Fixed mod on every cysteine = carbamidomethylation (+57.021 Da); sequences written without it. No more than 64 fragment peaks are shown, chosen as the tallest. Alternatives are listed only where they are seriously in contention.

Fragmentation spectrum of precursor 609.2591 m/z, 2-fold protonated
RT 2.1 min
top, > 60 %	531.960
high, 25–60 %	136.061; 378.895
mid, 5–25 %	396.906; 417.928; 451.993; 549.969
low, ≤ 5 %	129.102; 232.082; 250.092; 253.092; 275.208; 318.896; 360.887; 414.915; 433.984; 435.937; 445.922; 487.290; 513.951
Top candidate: DHSM[Oxidation]EDPDKK - good
PTMs: oxidation on M4
Calculated monoisotopic mass: 1216.5030 Da
Mass error: +0.5 ppm
Intensity explained: 3%
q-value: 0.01
Fragment matches:
  129.102 y1-H2O
  253.092 b2
  275.208 y2
  487.290 y4

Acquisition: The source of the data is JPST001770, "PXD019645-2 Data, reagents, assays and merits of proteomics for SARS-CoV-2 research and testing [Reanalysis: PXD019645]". Protein digestion was performed with trypsin. The measurements were made on Orbitrap Fusion Lumos.